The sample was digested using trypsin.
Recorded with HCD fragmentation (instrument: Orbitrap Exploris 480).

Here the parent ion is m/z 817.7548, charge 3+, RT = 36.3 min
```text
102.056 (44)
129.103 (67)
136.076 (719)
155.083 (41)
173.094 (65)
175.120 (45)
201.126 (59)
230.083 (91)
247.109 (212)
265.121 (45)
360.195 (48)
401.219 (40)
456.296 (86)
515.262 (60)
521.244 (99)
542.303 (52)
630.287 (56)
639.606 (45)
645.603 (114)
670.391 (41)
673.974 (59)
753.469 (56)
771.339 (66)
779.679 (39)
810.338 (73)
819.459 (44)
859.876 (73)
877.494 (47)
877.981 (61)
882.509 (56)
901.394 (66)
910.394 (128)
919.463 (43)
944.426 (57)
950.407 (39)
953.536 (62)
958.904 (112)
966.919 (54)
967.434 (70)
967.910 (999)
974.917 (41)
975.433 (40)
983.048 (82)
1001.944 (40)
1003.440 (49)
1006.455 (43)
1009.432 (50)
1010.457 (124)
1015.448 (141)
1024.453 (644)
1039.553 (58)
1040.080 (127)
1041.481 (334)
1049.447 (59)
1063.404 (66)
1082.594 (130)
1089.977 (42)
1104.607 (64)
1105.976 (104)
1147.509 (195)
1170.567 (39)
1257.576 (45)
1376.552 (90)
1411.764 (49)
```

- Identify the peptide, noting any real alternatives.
  QRLELIEAELSQPGAWDNPER
Probability: 99%

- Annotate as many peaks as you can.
  102.056: E immonium
175.120: y1
401.219: y3
515.262: y4
521.244: y9²⁺
630.287: y5
753.469: b6
882.509: b7
944.426: y8
953.536: b8
1024.453: y9-NH3
1041.481: y9
1082.594: b9